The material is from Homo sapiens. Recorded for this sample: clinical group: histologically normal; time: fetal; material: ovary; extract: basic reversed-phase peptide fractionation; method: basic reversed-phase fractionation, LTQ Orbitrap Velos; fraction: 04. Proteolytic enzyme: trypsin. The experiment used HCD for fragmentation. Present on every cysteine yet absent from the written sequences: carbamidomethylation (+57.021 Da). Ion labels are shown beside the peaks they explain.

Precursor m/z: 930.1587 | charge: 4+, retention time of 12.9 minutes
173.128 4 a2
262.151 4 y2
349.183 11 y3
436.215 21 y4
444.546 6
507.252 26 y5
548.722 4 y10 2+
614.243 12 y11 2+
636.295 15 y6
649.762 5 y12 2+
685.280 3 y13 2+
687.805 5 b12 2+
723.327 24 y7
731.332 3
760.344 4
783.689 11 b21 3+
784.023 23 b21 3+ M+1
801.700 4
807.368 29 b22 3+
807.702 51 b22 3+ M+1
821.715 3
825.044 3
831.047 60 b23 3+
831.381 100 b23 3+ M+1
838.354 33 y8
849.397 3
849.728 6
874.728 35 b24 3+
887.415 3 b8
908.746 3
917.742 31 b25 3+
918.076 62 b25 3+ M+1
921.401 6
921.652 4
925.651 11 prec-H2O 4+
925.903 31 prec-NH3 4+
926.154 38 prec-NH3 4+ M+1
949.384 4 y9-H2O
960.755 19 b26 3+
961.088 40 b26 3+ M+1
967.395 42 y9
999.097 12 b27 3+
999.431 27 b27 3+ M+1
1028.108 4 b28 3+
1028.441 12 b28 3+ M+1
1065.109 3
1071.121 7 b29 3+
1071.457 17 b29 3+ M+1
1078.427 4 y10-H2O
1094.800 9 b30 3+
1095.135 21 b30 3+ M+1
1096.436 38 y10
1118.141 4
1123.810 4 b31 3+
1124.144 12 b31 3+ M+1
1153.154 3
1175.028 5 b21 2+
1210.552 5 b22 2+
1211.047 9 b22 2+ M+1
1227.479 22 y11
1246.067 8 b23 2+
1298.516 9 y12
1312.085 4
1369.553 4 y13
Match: SLQAKDEDKDEDEKEKAACSAAAMEEDSEASSSR, probability 0.90
Elemental formula: C145H237N43O67S2
Calculated monoisotopic mass: 3716.5901 Da
Mass error: +4.2 ppm
Observed mass: 3716.606 Da